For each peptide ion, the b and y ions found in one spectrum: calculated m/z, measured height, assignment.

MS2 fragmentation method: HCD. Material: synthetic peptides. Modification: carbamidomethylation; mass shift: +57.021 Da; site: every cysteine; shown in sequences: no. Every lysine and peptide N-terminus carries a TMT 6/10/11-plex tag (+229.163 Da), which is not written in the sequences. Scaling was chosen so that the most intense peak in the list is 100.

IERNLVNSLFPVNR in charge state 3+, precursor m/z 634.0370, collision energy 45
175.119: 98 y1
243.145: 10 y4++
289.162: 18 y2
314.703: 34 b3++
343.254: 28 b1
371.724: 35 b4++
388.230: 11 y3
428.266: 16 b5++
472.297: 32 b2
477.800: 21 b6++
485.283: 95 y4
534.822: 57 b7++
578.338: 100 b8++
628.398: 3 b3
632.352: 47 y5
634.880: 40 b9++
708.414: 13 b10++
714.907: 4 y12++
742.441: 5 b4
745.436: 17 y6
779.428: 3 y13++
832.468: 27 y7
855.525: 5 b5
863.496: 4 b13++
946.510: 42 y8
1045.579: 22 y9
1068.636: 5 b7
1155.668: 12 b8
1158.663: 10 y10
1268.752: 9 b9
1272.706: 9 y11
1415.821: 2 b10

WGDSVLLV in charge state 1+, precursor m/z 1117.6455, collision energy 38
231.170: 2 y2
416.250: 21 b1
473.271: 9 b2
588.298: 100 b3
675.330: 72 b4
774.398: 47 b5
887.482: 28 b6
1000.567: 7 b7

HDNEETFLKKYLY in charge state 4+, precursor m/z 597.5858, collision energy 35
184.118: 15 b1++
241.632: 22 b2++
298.653: 90 b3++
363.174: 66 b4++
367.229: 37 b1
427.696: 37 b5++
478.220: 17 b6++
482.256: 37 b2
586.876: 37 y5++
596.299: 29 b3
643.418: 74 y6++
644.038: 13 b10+++
716.952: 90 y7++
725.342: 33 b4
767.476: 100 y8++
815.486: 20 y4
831.997: 41 y9++
854.384: 15 b5
896.518: 14 y10++

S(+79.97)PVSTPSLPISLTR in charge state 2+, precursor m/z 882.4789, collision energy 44
175.119: 100 y1
276.167: 22 y2
389.251: 15 y3
397.169: 99 b1
476.283: 26 y4
589.367: 6 y5
593.290: 17 b3
684.398: 5 y13++
686.420: 63 y6
799.504: 17 y7
886.536: 11 y8
983.588: 89 y9
1084.636: 17 y10
1171.668: 33 y11
1270.737: 10 y12
1367.789: 49 y13

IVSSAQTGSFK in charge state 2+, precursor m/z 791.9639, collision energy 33
343.254: 100 b1
376.276: 38 y1
442.323: 62 b2
523.344: 22 y2
529.355: 28 b3
610.376: 15 y3
616.387: 24 b4
667.398: 33 y4
687.424: 24 b5
768.445: 41 y5
815.482: 27 b6
896.504: 19 y6
916.530: 13 b7
967.541: 18 y7
973.552: 7 b8
1054.573: 18 y8
1060.584: 9 b9
1141.605: 46 y9
1207.652: 7 b10
1240.673: 44 y10

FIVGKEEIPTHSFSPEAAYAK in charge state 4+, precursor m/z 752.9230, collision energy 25
376.276: 20 y1
447.313: 15 y2
489.777: 11 y7++
533.293: 4 y8++
599.682: 12 b12+++
610.376: 16 y3
631.381: 4 b7++
648.705: 5 b13+++
650.343: 3 y10++
677.715: 27 b14+++
681.413: 9 y4
687.924: 5 b8++
718.872: 2 y11++
753.081: 100 b16+++
776.760: 19 b17+++
786.974: 5 b10++
800.439: 36 b18+++
854.793: 10 b19+++
878.472: 6 b20+++
881.493: 4 y6
899.019: 4 b12++
972.553: 7 b13++
978.546: 18 y7
1016.069: 10 b14++
1065.578: 7 y8